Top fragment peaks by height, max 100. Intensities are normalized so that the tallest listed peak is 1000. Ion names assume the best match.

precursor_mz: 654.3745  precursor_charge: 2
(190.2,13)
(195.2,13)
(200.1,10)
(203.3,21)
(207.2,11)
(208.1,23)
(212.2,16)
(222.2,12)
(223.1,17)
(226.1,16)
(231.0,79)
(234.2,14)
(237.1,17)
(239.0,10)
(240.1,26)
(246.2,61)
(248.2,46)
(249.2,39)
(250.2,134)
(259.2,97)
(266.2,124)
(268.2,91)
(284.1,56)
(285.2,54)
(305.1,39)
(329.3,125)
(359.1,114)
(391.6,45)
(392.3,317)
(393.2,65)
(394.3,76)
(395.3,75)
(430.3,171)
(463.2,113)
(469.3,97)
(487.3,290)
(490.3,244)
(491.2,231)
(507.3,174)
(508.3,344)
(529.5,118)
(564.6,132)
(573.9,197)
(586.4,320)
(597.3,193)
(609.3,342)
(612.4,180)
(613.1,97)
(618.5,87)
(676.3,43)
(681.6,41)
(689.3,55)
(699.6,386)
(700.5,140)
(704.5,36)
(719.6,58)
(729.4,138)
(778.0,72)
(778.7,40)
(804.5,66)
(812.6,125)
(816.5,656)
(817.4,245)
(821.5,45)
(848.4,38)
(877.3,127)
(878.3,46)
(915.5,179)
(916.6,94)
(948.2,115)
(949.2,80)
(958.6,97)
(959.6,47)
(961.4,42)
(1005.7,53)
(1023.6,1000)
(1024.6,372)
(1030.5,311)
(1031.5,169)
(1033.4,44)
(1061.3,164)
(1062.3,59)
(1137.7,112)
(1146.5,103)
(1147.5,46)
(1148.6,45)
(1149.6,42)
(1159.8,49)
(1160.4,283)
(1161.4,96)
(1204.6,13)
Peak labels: 329.3 y3 +PGR | 430.3 y4 +T | 487.3 y5 +G | 586.4 y6 +V | 699.6 y7 +I | 812.6 y8 +I | 1023.6 y10 +PN | 1137.7 y11 +N | 609.3 b5 | 821.5 b7 +IV | 490.3 b9^2 +GT | 469.3 y5-H2O | 1005.7 y10-H2O | 268.2 b2-NH3 | 704.5 b6-H2O | 804.5 b7-NH3 | 700.5 y7 iso1 | 1024.6 y10 iso1
Sequences that fit:
1. (ac)-KNPNIIVGTPGR: 90%
Monoisotopic mass: 1306.7357 Da | Error: -1.0 ppm | Intensity explained: 36% | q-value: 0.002 | Source protein: DEAD-box ATP-dependent RNA helicase CshA (cshA, P96614) | Residues: 120-131 | Measured neutral mass: 1306.734 Da

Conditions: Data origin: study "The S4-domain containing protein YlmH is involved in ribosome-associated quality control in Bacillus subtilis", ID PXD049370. Organism(s): Bacillus subtilis subsp. subtilis str. 168. Sample conditions: strain: 168; material: cells; medium: LB; extract: anti-FLAG affinity pull-down, in-gel tryptic digest. Proteolysis was carried out with trypsin. Acquisition was done on Q Exactive Plus. Fragment masses are of low resolution, good to about 0.5 m/z.